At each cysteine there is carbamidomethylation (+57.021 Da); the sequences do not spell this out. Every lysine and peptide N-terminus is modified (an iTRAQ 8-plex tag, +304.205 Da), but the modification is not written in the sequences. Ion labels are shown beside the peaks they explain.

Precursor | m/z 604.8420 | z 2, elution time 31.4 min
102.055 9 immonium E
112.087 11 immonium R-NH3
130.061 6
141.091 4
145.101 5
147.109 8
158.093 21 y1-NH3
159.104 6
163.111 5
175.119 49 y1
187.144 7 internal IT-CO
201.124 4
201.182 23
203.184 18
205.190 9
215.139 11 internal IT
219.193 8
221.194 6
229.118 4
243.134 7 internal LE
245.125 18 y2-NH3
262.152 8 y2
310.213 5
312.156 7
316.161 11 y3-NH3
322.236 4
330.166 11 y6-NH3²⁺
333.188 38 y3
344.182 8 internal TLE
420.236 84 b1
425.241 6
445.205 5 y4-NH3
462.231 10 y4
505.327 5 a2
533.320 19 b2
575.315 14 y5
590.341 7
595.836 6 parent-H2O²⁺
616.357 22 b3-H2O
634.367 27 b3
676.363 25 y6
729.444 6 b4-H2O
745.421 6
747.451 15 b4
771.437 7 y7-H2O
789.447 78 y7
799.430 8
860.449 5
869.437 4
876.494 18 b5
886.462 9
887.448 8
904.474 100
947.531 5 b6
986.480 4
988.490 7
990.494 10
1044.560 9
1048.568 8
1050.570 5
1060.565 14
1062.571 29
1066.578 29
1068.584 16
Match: DITLEASR (prob. 0.99)
Modifications: only the fixed ones
Molecular formula: C44[13C]7H89N14[15N]O18
Monoisotopic mass: 1207.6715 Da
Precursor error: -1.7 ppm
Matched intensity: 58%
Backbone bonds with an ion: 7 of 7
Source protein: Serine/threonine-protein phosphatase 2A 55 kDa regulatory subunit B (PPP2R2A, A0A8C2RU48)
Location: 413-420
Taxon: Capra hircus
Precursor neutral mass: 1207.669 Da

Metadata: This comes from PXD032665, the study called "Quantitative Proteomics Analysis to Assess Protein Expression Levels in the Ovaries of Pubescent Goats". Sampled organism(s): Capra hircus. Experimental condition: strain: Anhui white goat; material: ovary; itraq mix: prepubertal and pubertal ovaries. Proteolysis was carried out with trypsin. The data come from Q Exactive HF.